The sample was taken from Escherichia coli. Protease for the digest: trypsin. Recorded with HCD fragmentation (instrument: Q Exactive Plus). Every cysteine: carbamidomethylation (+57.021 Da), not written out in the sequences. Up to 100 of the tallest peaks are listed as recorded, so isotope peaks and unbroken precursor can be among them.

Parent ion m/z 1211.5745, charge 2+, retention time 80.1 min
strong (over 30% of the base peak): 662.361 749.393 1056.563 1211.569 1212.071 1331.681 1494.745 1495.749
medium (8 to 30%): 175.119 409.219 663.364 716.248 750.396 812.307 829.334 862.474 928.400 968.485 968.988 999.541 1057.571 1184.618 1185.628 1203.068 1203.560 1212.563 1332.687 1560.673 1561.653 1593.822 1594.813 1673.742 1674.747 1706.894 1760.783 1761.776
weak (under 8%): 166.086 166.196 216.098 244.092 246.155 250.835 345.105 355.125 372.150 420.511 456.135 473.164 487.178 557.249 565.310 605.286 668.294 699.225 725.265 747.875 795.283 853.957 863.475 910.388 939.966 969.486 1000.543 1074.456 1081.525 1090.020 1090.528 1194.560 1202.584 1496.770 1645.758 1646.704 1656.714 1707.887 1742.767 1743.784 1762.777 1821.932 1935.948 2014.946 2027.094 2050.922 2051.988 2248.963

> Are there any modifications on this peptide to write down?
None.

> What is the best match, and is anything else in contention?
NEQDGGDLVYFQGHISPGVYAR
Conf.: secure
Other candidates: none

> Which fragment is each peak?
y1 (175.119); y2 (246.155); y3 (409.219); y5 (565.310); y6 (662.361); y7 (749.393); y8 (862.474); y9 (999.541); y10 (1056.563); y11 (1184.618); y12 (1331.681); y13 (1494.745); y13++ (747.875); y14 (1593.822); y15 (1706.894); y15++ (853.957); y16 (1821.932); y17++ (939.966); y18 (1935.948); y18++ (968.485); y20++ (1090.020); b2 (244.092); b3 (372.150); b4 (487.178); b7 (716.248); b8 (829.334); b9 (928.400); b14 (1560.673); b15 (1673.742); b16 (1760.783); y20-NH3++ (1081.525); b3-NH3 (355.125); b7-NH3 (699.225); b8-NH3 (812.307); b9-H2O (910.388); b10-NH3 (1074.456); b15-NH3 (1656.714); b16-H2O (1742.767); b16-NH3 (1743.784); a2 (216.098); a15 (1645.758); precursor-H2O++ (1202.584); precursor-NH3++ (1203.068); precursor++ (1211.569); internal DGGD (345.105); y6 iso1 (663.364); y7 iso1 (750.396); y8 iso1 (863.475); y18++ iso1 (968.988); y18++ iso2 (969.486); y9 iso1 (1000.543); y10 iso1 (1057.571); y20++ iso1 (1090.528); y11 iso1 (1185.628); precursor-NH3++ iso1 (1203.560); precursor++ iso1 (1212.071); precursor++ iso2 (1212.563); y12 iso1 (1332.687); y13 iso1 (1495.749); y14 iso1 (1594.813); b15 iso1 (1674.747); y15 iso1 (1707.887); b16 iso1 (1761.776); b16 iso2 (1762.777)

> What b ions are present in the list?
b2, b3, b4, b7, b8, b9, b14, b15 and b16.

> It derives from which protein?
Pyruvate dehydrogenase E1 component (aceE, P0AFG9), residues 130 to 151.

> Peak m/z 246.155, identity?
The peak at m/z 246.155 is y2: the last 2 residues (AR), charge 1+.

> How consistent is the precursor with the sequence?
The calculated m/z is 1211.5747, so the error is -0.2 ppm.